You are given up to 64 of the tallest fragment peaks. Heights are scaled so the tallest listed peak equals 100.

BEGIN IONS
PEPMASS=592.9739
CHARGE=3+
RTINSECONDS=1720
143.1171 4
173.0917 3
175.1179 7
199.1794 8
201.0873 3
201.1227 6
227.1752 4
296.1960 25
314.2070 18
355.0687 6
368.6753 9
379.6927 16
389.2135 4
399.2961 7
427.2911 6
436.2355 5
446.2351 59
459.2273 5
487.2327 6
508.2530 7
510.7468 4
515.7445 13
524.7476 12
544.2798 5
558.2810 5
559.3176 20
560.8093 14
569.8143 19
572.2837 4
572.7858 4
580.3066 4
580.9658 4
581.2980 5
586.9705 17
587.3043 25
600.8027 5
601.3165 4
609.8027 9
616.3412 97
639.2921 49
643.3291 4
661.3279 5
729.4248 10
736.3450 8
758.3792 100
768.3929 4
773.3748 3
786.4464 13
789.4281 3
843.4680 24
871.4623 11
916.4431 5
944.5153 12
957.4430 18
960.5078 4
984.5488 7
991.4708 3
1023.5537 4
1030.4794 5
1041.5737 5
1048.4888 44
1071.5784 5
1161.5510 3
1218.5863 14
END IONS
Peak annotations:
175.12,y1
368.68,b7^2+
389.21,y3
446.24,y4
487.23,b10-18^2+
508.25,b5
515.74,b11-18^2+
524.75,b11^2+
559.32,y5
560.81,y12-18^2+
569.81,y12^2+
572.28,b12-18^2+
572.79,b12-18^2+ isotope
586.97,prec-18^3+
587.30,prec-18^3+ isotope
609.80,b13^2+
616.34,y6
639.29,b6
729.42,y7
736.35,b7
786.45,y8
843.47,y9
916.44,b9-18
944.52,y10
991.47,b10
1023.55,y11-18
1030.48,b11-18
1041.57,y11
1048.49,b11
1218.59,b13
Interpretation: ALEHGMPPTGGLGIGVDR [99%]
Modifications: none; Error: +0.6 ppm; Backbone bonds with an ion: 12 of 17; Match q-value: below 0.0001; Protein: Lysine--tRNA ligase (lysS, A0A0D8FV51); Location: 438-455; Measured neutral mass: 1775.900 Da; Order not fixed by the main ion series: A1-G5, V16-D17

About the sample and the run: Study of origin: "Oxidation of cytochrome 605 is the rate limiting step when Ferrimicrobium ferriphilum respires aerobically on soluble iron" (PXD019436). Origin (species): Ferrimicrobium acidiphilum DSM 19497. Experimental condition: strain: DSM 19497; material: cells. Digestion of the proteins employed trypsin. Run on Orbitrap Fusion, fragmented with HCD.